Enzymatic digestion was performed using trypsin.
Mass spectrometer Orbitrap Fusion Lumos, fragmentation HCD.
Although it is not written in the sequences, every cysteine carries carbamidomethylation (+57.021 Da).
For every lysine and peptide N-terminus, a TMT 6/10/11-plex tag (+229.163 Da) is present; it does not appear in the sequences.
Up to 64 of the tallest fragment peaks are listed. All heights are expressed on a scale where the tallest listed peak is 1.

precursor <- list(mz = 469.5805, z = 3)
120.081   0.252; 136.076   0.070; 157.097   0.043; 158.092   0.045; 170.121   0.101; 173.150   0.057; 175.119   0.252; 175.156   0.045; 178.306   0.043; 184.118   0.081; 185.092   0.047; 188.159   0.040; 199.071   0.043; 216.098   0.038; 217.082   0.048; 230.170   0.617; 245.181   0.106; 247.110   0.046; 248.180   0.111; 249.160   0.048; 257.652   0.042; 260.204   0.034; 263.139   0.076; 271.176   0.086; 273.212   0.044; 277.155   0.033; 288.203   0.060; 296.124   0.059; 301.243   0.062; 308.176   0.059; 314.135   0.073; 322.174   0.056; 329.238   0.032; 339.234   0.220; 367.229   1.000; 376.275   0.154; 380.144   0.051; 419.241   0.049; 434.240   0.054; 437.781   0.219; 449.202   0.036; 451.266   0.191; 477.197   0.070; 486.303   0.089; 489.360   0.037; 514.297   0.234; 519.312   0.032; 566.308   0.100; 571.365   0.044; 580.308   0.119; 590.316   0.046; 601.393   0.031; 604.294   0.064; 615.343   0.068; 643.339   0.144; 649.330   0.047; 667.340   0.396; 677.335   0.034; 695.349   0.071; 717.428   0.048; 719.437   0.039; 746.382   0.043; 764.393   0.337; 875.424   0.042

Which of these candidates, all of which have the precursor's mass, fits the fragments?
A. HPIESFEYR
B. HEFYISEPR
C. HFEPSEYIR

C. Matches among the b and y ions: 3 for A, 6 for B and 12 for C.

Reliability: 0.99
Peak identities: 175.119 (y1), 288.203 (y2), 451.266 (y3), 580.308 (y4), 667.340 (y5), 764.393 (y6), 367.229 (b1), 184.118 (b1++), 514.297 (b2), 257.652 (b2++), 643.339 (b3), 322.174 (b3++), 158.092 (y1-NH3), 271.176 (y2-NH3), 434.240 (y3-NH3), 649.330 (y5-H2O), 746.382 (y6-H2O), 875.424 (y7-H2O), 339.234 (a1), 486.303 (a2), 615.343 (a3), 157.097 (internal PS-CO), 185.092 (internal PS), 199.071 (internal SE-H2O), 217.082 (internal SE), 249.160 (internal YI-CO), 277.155 (internal YI), 296.124 (internal EPS-H2O), 314.135 (internal EPS), 380.144 (internal SEY), 477.197 (internal PSEY), 120.081 (immonium F), 136.076 (immonium Y), 230.170 (cleaved tag)